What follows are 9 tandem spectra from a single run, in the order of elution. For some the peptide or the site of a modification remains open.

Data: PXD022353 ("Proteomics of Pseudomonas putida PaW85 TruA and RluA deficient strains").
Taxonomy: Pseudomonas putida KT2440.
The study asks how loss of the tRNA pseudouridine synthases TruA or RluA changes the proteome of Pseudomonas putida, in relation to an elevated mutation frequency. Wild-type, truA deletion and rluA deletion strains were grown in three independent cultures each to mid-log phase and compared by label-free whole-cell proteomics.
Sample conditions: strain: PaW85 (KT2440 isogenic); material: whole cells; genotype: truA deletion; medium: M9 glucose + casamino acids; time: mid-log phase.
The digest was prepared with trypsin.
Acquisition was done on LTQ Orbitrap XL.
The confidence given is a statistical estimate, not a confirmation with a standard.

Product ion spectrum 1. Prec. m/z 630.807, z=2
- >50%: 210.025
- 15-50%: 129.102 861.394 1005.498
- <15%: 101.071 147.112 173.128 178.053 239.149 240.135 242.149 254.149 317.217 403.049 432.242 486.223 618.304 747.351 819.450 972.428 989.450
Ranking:
#1 ASIQNEADN(deam)GLK (confidence 99%)
Fragment ions: 147.11 -> y1+ +K; 317.22 -> y3+ +GL; 432.24 -> y4+ +N(deam); 618.30 -> y6+ +AD; 747.35 -> y7+ +E; 861.39 -> y8+ +N; 989.45 -> y9+ +Q; 129.10 -> y1-H2O+; 972.43 -> y9-NH3+; 486.22 -> y9-H2O++; 254.15 -> b3-H2O+; 101.07 -> imm Q

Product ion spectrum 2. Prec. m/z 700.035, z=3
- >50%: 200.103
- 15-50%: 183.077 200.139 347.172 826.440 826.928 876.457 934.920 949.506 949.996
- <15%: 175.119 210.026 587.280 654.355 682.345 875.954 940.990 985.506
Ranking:
#1 AQFVSTVKNHTMVHEQLK at M+1 (confidence 60%)
#2 AQFVSTVKN(deam)HTMVHEQLK (confidence 30%)
Fragment ions, taking the likeliest candidate: 654.36 -> y5+; 985.51 -> y8+ +TMV; 826.44 -> y14++; 875.95 -> y15++ +V; 949.51 -> y16++ +F; 200.10 -> b2+ +AQ; 347.17 -> b3+ +F; 940.99 -> y16-NH3++; 183.08 -> b2-NH3+; 876.46 -> y15++ isotope

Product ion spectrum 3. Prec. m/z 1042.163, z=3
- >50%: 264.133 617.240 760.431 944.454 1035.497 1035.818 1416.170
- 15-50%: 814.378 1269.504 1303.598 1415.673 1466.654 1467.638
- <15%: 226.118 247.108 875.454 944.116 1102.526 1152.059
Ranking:
#1 QYPQTTTTVEGHTDSVGPDAYNQKLSER at M+2 (confidence 50%)
#2 QYPQTTTTVEGHTDSVGPDAYN(deam)QKLSER at M+1 (confidence 5%)
Fragment ions, taking the likeliest candidate: 760.43 -> y6+; 1152.06 -> y21++; 1303.60 -> y24++ +TTT; 1416.17 -> y26++ +PQ; 944.45 -> y26+++; 264.13 -> a2+; 1035.50 -> p-H2O+++; 1035.82 -> p-NH3+++; 226.12 -> int PQ

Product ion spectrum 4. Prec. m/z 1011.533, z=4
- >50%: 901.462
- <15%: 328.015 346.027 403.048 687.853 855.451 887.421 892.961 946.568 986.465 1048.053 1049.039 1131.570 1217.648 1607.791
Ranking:
#1 VAC(cam)PTALAHTFIVPEIPRFLSLYPEMTLDLQINDR at M+2 (confidence 50%)
#2 NVRGTLGLEQAAVGGYEIHAGVTRGPALERPAVQLDDGR (confidence 20%)
Fragment ions, taking the likeliest candidate: 1607.79 -> y13+; 1217.65 -> b22++

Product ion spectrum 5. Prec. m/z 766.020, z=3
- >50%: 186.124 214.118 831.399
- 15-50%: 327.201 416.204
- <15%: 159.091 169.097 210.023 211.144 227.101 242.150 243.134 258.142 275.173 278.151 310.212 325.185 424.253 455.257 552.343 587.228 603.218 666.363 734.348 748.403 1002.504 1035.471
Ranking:
#1 NVLQPMGWDAFGM(ox)PAENAAMK at M+2 (confidence 75%)
#2 NVLQPM(ox)GWDAFGMPAENAAMK at M+2 (confidence 10%)
Fragment ions, taking the likeliest candidate: 278.15 -> y2+ +MK; 734.35 -> y7+; 831.40 -> y8+ +P; 416.20 -> y8++; 214.12 -> b2+ +NV; 327.20 -> b3+ +L; 455.26 -> b4+ +Q; 186.12 -> a2+; 169.10 -> int PA; 242.15 -> int LQ; 587.23 -> int PMGWD; 159.09 -> imm W

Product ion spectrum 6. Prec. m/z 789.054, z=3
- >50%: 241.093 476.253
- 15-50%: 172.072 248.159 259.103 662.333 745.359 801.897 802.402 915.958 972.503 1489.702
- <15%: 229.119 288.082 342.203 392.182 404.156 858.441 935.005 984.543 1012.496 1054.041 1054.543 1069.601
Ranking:
#1 NGSYLDLLSSTTTHNVWPMTK (confidence 99%)
Fragment ions: 248.16 -> y2+ +TK; 476.25 -> y4+ +PM; 662.33 -> y5+ +W; 1012.50 -> y8+ +HNV; 1489.70 -> y13+; 745.36 -> y13++; 801.90 -> y14++ +L; 858.44 -> y15++ +L; 915.96 -> y16++ +D; 972.50 -> y17++ +L; 1054.04 -> y18++ +Y; 172.07 -> b2+ +NG; 259.10 -> b3+ +S; 241.09 -> b3-H2O+; 404.16 -> b4-H2O+; 229.12 -> int LD; 342.20 -> int LDL; 392.18 -> int YLD; 802.40 -> y14++ isotope; 1054.54 -> y18++ isotope

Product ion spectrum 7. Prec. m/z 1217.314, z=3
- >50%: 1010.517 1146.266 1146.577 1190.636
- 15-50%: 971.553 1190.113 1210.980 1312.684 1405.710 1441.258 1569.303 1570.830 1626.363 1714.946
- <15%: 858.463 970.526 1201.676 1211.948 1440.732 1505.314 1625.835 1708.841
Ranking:
#1 VLGQLEQAADLFSHAQPKPMTSVDILAGGRDALAK at M+2 (confidence 60%)
Fragment ions: 858.46 -> y9+; 971.55 -> y10+ +L; 1714.95 -> y17+; 970.53 -> y19++ +PK; 1440.73 -> y28++; 1569.30 -> y30++ +EQ; 1625.84 -> y31++ +L; 1708.84 -> b16+; 1210.98 -> p-NH3+++

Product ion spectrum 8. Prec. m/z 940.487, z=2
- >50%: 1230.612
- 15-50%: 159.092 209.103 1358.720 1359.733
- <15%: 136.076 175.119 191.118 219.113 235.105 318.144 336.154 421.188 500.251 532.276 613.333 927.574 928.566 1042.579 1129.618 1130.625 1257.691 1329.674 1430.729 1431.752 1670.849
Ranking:
#1 YATLTVPQLEQMLSER at M+1 (confidence 90%)
Fragment ions: 175.12 -> y1+ +R; 1230.61 -> y10+; 1329.67 -> y11+ +V; 1430.73 -> y12+ +T; 235.11 -> b2+ +YA; 336.15 -> b3+ +T; 318.14 -> b3-H2O+; 532.28 -> b5-H2O+; 136.08 -> imm Y

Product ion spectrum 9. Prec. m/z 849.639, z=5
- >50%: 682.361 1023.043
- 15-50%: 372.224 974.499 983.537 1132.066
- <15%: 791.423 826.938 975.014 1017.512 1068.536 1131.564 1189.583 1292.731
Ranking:
#1 LFTVTTAGESHGPALVAIVDGC(cam)PPGLEISLADLQHDLDRR at M+3 (confidence 35%)
#2 LFTVTTAGESHGPALVAIVDGC(cam)PPGLELSLADLQHDLDRR at M+3 (confidence 15%)
#3 LFTVTTAGESHGPALVAIVDGC(cam)PPGLEITLGDLQHDLDRR at M+3 (confidence 10%)
Fragment ions, taking the likeliest candidate: 974.50 -> y17++; 1023.04 -> y18++ +P; 682.36 -> y18+++; 1131.56 -> y20++ +GC(cam); 791.42 -> b8+; 826.94 -> b17++; 1132.07 -> y20++ isotope